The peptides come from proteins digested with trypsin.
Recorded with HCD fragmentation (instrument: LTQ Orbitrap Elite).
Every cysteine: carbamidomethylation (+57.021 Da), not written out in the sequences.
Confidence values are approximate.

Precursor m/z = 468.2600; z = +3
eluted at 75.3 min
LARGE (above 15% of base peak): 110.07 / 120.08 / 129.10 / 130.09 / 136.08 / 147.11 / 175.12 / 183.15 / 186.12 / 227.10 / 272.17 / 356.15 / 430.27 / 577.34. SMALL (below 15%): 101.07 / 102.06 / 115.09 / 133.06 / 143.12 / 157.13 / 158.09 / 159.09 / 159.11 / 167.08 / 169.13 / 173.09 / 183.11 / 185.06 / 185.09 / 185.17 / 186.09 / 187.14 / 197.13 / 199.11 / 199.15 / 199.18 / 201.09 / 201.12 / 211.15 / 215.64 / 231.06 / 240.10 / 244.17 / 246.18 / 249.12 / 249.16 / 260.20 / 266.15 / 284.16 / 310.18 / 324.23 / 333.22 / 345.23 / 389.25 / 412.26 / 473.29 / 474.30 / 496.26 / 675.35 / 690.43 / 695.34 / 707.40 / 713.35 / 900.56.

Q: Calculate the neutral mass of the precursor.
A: Subtract 1.00728 from the m/z and multiply the result by 3: 1401.758 Da.

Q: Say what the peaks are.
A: {"120.08": "imm(F)", "129.10": "y1-18", "130.09": "y1-17", "147.11": "y1", "215.64": "y4(2+)", "231.06": "b2", "246.18": "y2", "266.15": "int PSV-18", "284.16": "int PSV", "324.23": "int PII", "333.22": "y3", "412.26": "y4-18", "430.27": "y4", "577.34": "y5", "690.43": "y6", "695.34": "b7-18", "713.35": "b7", "900.56": "y8"}

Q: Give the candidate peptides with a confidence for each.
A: DN[Deamidated]SGKPIIFPSVK 98%

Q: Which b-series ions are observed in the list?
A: b2 and b7.